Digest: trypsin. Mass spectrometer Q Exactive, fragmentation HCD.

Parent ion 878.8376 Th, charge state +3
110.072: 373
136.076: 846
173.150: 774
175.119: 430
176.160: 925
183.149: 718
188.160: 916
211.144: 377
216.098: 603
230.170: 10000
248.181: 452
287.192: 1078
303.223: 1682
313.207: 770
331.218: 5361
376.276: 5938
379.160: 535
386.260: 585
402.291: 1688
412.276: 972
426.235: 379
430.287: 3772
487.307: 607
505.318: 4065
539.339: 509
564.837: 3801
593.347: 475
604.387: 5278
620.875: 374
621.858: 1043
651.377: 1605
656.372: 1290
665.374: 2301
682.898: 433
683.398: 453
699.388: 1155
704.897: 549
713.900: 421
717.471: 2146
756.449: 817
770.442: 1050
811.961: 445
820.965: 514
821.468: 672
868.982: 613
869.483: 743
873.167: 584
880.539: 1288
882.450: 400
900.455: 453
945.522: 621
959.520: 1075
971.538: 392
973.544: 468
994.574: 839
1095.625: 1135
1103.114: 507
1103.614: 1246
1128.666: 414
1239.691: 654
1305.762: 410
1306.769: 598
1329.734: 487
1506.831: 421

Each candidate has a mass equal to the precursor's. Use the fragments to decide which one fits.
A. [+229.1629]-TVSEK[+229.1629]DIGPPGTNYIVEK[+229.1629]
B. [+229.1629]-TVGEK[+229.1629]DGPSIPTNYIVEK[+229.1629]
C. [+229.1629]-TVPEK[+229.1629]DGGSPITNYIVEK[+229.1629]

C fits best. For the b and y ions, the match counts are 13 for A, 18 for B and 22 for C.

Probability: 0.99
Peak identities: tag ion at 230.17, y1 at 376.28, b1 at 331.22, y3 at 604.39, y2 at 505.32, b6^2+ at 564.84, b2 at 430.29, b9^2+ at 665.37, y4 at 717.47, a2 at 402.29, a1 at 303.22, y5 at 880.54, y16^2+ M+1 at 1103.61, internal PEK[+229.1629]D at 699.39, y7 at 1095.63, b14^2+ at 959.52, b11^2+ at 770.44, b8^2+ at 621.86, b2-H2O at 412.28, immonium Y at 136.08, y6 at 994.57, b13-H2O^2+ M+1 at 869.48, internal PI-CO at 183.15, b12^2+ M+1 at 821.47, b13-H2O^2+ at 868.98, y2-H2O at 487.31, internal TN at 216.10, y9 M+1 at 1306.77, prec-NH3^3+ at 873.17, b10-H2O^2+ at 704.90, internal TNY at 379.16, b12^2+ at 820.97, y16^2+ at 1103.11, b9 at 1329.73, b7^2+ at 593.35, b12-H2O^2+ at 811.96, y12 at 1506.83, b10^2+ at 713.90, b6 at 1128.67, y9 at 1305.76, internal PITN at 426.24, internal PI at 211.14